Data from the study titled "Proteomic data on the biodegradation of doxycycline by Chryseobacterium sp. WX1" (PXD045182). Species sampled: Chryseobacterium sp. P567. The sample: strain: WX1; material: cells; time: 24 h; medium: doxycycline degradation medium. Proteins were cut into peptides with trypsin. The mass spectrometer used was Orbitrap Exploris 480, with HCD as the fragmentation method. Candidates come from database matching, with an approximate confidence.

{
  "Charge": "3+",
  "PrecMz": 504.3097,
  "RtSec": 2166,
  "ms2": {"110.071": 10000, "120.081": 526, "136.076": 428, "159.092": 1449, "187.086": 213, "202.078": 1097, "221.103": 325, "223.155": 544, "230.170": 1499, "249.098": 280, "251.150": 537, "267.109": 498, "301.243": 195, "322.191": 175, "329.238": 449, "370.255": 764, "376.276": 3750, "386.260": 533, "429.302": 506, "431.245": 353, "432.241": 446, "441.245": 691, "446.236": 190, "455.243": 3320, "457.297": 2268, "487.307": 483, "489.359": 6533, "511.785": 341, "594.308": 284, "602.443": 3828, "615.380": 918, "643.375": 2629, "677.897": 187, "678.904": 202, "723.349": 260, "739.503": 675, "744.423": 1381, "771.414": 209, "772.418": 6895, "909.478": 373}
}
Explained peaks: [(376.276, "y1 +K(+229.16)"), (489.359, "y2 +L"), (602.443, "y3 +L"), (739.503, "y4 +H"), (370.255, "y4²⁺"), (329.238, "b1 +(+229.16)-V"), (386.260, "b2 +G"), (457.297, "b3 +A"), (643.375, "b4 +W"), (772.418, "b5 +E"), (909.478, "b6 +H"), (455.243, "b6²⁺"), (511.785, "b7²⁺ +L"), (446.236, "b6-H2O²⁺"), (301.243, "a1"), (429.302, "a3"), (615.380, "a4"), (744.423, "a5"), (223.155, "int(HL-CO)"), (249.098, "int(EH-H2O)"), (251.150, "int(HL)"), (267.109, "int(EH)"), (110.071, "imm H"), (159.092, "imm W"), (230.170, "intact tag")]
Possible peptides:
1) (+229.16)-VGAWEHLLK(+229.16)	almost certain
Mods: a TMT 6/10/11-plex tag on the N-terminus and a TMT 6/10/11-plex tag on K9; Monoisotopic mass: 1509.9073 Da; Mass error: -0.0 ppm; Cleavages seen: 8 of 8; Precursor neutral mass: 1509.907 Da; Order taken from the database: none